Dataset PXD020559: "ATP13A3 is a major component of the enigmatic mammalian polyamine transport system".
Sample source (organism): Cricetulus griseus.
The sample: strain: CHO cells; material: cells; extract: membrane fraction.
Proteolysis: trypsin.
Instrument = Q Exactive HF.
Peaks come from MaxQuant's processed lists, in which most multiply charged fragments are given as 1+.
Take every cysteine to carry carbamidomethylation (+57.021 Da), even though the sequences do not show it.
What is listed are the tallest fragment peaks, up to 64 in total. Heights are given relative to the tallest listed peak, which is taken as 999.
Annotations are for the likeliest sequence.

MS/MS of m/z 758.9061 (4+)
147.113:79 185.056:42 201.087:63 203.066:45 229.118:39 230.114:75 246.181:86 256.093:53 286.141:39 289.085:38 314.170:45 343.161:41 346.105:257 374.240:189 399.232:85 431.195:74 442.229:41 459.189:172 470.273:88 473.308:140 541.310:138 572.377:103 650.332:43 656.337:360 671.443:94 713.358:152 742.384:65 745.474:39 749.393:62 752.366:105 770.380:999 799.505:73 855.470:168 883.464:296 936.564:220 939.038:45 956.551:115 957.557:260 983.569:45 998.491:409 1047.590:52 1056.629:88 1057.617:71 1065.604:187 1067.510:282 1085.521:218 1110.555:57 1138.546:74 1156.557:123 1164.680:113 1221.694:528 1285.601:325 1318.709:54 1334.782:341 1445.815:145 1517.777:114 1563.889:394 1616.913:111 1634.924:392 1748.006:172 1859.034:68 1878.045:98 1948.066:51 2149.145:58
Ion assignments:
  147.113 y1
  185.056 DS-18 internal
  201.087 EA internal
  203.066 DS internal
  229.118 LD internal
  230.114 TQ internal
  246.181 y2
  286.141 GLD internal
  314.170 LEA internal
  343.161 DGGL internal
  374.240 y4
  399.232 b3
  470.273 b4
  473.308 y5
  541.310 b5
  572.377 y6
  656.337 b6
  671.443 y7
  713.358 b7
  742.384 a8
  752.366 b8-18
  770.380 b8
  799.505 y8
  855.470 a9
  883.464 b9
  936.564 y9
  939.038 y18(2+)
  998.491 b10
  1047.590 y10-18
  1065.604 y10
  1067.510 b11-18
  1085.521 b11
  1138.546 b12-18
  1156.557 b12
  1164.680 y11
  1221.694 y12
  1285.601 b13
  1334.782 y13
  1445.815 y14-17
  1563.889 y15
  1616.913 y16-18
  1634.924 y16
  1748.006 y17
  1859.034 y18-18
Peptide candidates:
  RLEAADGGLDSAELATQLGVEHQVVVGAVK, confident, 99%
Mods: none
Theoretical neutral mass: 3031.5938 Da
Mass error: +0.5 ppm
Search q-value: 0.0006
Taxon: Cricetulus griseus
Stretches of unproven order: R1-E3, T16-Q17, G27-A28